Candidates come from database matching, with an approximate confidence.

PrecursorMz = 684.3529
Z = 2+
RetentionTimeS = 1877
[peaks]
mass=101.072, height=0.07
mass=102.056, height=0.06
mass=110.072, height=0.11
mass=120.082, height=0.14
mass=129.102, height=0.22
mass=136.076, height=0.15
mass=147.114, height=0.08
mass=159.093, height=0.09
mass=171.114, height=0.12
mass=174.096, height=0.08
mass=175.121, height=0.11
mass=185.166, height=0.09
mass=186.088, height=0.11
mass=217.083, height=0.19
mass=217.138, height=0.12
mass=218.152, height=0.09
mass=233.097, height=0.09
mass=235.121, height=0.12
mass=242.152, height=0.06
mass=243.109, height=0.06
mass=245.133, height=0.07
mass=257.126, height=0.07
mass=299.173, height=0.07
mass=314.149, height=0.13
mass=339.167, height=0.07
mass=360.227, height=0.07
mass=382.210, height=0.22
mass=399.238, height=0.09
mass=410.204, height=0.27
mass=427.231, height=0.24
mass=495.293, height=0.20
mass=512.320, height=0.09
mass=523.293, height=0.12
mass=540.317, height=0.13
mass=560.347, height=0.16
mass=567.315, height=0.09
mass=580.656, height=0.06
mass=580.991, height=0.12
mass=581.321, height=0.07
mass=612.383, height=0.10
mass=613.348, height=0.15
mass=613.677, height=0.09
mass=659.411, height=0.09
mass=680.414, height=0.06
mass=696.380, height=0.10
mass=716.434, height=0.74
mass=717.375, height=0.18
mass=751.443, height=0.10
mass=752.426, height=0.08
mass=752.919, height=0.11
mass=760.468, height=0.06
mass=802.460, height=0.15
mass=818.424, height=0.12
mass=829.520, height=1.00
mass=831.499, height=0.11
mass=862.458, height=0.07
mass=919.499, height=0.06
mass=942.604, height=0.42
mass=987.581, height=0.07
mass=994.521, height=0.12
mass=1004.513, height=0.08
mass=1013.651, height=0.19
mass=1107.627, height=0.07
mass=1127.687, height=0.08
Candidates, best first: {"EMLDQALSVYAK": "fairly high"}
PTMs: none | Molecular formula: C60H98N14O20S | Calculated mass: 1366.6803 Da | Matched intensity: 14% | Cleavages seen: 7 of 11 | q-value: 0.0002 | Species: Acididesulfobacillus acetoxydans | Residues the ladder does not order: E1-M2, D4-Q5, S8-Y10
Explained peaks: 101.07 -> Imm-Q; 102.06 -> a1; 129.10 -> y1-H2O; 136.08 -> Imm-Y; 147.11 -> y1; 218.15 -> y2; 233.10 -> a2; 567.32 -> y5; 680.41 -> y6; 751.44 -> y7; 862.46 -> y8-NH3; 994.52 -> y9; 1107.63 -> y10
Another precursor seems to contribute: LGANAILGVSLAAAK (2+, m/z 684.92): 171.11 -> b2; 242.15 -> b3; 360.23 -> y4; 427.23 -> b5; 540.32 -> b6; 560.35 -> y6; 659.41 -> y7; 716.43 -> y8; 829.52 -> y9; 942.60 -> y10; 1127.69 -> y12

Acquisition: Source species: Acididesulfobacillus acetoxydans. Experimental condition: strain: DSM 29876; material: cells; medium: anoxic basal medium with glycerol and yeast extract; time: mid-exponential phase; treatment: nitrate as electron acceptor (20 mM nitrate). Proteins were digested with trypsin. Fragmentation: HCD; instrument: Orbitrap Exploris 480.